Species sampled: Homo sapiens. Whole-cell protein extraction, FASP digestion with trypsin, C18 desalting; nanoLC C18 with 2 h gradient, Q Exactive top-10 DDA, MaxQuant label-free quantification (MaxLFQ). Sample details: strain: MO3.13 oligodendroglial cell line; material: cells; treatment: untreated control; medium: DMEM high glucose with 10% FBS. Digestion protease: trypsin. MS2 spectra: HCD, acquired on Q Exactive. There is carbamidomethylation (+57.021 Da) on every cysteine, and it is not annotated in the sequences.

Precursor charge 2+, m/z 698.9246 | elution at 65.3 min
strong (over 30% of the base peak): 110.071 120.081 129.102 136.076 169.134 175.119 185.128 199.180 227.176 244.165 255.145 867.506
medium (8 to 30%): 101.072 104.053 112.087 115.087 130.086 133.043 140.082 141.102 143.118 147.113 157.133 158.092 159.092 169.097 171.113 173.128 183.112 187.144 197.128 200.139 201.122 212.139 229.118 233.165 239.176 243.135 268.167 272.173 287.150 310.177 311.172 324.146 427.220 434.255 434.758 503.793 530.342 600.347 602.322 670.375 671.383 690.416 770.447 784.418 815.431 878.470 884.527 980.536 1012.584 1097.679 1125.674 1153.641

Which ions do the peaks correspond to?
175.12: y1, 272.17: y2, 600.35: y5, 671.38: y6, 770.45: y7, 867.51: y8, 434.26: y8 2+, 227.18: b2, 530.34: b4, 884.53: b8, 1012.58: b9, 1125.67: b10, 158.09: y1-NH3, 255.15: y2-NH3, 503.79: y9-NH3 2+, 1153.64: y10-NH3, 199.18: a2, 1097.68: a10, 690.42: prec-NH3 2+, 143.12: internal VA-CO, 169.13: internal PV-CO, 171.11: internal VA, 197.13: internal PV, 268.17: internal PVA, 101.07: Imm-Q, 112.09: Imm-R-NH3, 120.08: Imm-F

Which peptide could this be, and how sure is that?
ILFRPVASQLPR - 99%

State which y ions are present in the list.
y1, y2, y5, y6, y7 and y8.